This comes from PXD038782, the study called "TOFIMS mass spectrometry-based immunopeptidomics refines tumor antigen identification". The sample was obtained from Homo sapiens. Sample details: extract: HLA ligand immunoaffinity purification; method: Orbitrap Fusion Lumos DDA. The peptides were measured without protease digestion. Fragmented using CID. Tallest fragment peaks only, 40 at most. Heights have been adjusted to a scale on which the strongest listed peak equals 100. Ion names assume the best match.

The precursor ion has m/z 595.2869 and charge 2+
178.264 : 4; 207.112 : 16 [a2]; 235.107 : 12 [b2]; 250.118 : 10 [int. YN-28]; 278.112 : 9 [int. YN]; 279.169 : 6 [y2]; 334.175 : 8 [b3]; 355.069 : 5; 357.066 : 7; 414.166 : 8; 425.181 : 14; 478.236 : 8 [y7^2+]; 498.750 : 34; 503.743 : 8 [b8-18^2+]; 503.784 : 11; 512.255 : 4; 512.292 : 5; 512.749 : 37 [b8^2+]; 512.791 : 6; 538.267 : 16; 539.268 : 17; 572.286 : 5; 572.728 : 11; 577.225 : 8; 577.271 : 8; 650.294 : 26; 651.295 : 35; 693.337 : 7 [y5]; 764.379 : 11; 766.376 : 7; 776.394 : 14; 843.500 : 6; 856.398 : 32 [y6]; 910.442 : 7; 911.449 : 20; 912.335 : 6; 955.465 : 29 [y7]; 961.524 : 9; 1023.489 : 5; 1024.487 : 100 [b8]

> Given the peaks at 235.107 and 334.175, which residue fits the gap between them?
Gap of 99.068 observed, consistent with residue mass 99.068 for valine (V).

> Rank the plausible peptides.
1) SFVYNHYLF	99%

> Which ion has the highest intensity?
The identity of the m/z 1024.487 peak is b8: the first 8 residues (SFVYNHYL), charge 1+.

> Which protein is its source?
Ectonucleoside triphosphate diphosphohydrolase 4 (ENTPD4, Q9Y227), residues 559 to 567; it is shared, with other genes numbering 1.